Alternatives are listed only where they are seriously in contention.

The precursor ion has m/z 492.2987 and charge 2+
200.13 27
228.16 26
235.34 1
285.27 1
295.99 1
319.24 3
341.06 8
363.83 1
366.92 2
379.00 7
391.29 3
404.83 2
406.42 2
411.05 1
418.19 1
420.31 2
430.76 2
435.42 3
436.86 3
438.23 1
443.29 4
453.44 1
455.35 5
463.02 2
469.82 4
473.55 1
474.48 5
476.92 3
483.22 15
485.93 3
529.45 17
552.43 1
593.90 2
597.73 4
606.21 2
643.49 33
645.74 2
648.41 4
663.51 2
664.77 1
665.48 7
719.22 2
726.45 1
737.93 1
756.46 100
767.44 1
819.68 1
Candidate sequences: {"[Carbamidomethyl]-GLLNPIATK": 0.75}
Neutral mass: 982.583 Da
Matched peaks:
756.46: y7
643.49: y6
200.13: a2
228.16: b2
529.45: y5
483.22: precursor-H2O++
379.00: y7++
665.48: b6
455.35: b4
648.41: b6-NH3
435.42: y8++
319.24: y3

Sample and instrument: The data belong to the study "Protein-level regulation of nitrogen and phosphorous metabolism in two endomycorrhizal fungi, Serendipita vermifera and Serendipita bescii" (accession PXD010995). Sample: Serendipita vermifera MAFF 305830. Conditions of this sample: method: 2D LC-MS/MS, LTQ Orbitrap. The enzyme used for digestion was trypsin. MS2 resolution: low (0.5 m/z tolerance).